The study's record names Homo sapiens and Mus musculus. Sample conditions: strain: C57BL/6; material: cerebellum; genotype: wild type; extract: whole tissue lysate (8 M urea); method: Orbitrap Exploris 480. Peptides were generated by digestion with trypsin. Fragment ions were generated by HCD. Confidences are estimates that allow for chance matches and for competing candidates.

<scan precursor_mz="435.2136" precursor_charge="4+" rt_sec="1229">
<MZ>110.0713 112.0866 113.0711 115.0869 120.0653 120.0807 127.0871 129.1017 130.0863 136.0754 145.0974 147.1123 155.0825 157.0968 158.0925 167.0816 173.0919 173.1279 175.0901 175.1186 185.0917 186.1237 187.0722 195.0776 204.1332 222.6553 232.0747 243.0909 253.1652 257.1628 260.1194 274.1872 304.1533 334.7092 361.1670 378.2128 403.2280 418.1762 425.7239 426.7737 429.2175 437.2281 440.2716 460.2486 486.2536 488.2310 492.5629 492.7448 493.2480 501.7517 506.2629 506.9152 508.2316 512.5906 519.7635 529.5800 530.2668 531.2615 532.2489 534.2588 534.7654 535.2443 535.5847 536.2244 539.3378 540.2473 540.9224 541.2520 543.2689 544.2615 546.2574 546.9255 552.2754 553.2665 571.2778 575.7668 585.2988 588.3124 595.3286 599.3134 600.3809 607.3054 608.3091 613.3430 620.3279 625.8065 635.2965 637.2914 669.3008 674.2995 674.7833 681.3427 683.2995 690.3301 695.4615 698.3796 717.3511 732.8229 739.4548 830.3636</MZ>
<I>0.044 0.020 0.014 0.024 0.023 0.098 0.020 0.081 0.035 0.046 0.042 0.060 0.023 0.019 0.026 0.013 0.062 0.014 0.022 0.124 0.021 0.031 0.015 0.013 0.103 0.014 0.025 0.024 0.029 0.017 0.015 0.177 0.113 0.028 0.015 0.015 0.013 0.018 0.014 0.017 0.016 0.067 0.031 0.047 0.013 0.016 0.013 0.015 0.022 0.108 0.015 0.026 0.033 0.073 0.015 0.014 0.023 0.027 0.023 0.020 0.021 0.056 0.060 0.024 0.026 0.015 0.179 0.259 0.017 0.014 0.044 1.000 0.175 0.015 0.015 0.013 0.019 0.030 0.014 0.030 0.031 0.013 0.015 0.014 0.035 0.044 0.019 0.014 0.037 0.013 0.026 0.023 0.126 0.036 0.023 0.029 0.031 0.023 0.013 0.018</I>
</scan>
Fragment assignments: [(175.1186, "y1 +R"), (274.1872, "y2 +V"), (403.2280, "y3 +E"), (460.2486, "y4 +G"), (588.3124, "y5 +Q"), (717.3511, "y6 +E"), (437.2281, "y7++ +R"), (501.7517, "y8++ +E"), (552.2754, "y9++ +T"), (625.8065, "y10++ +F"), (690.3301, "y11++ +E"), (512.5906, "y12+++ +R"), (546.9255, "y13+++ +C"), (488.2310, "b4"), (635.2965, "b5 +F"), (575.7668, "b9++"), (732.8229, "b12++ +QGE"), (158.0925, "y1-NH3"), (257.1628, "y2-NH3"), (571.2778, "y5-NH3"), (492.7448, "y8-H2O++"), (543.2689, "y9-H2O++"), (175.0901, "a2"), (607.3054, "a5"), (187.0722, "int. GE"), (260.1194, "int. CR"), (536.2244, "int. CREF"), (112.0866, "Imm-R-NH3"), (120.0807, "Imm-F")]
Proposed sequence: VCREFTEREQGEVR
How sure: 0.99
Elemental formula: C71H116N24O25S; Matched intensity: 48%; Cleavages seen: 13 of 13; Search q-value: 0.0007; Order not fixed by the main ion series: none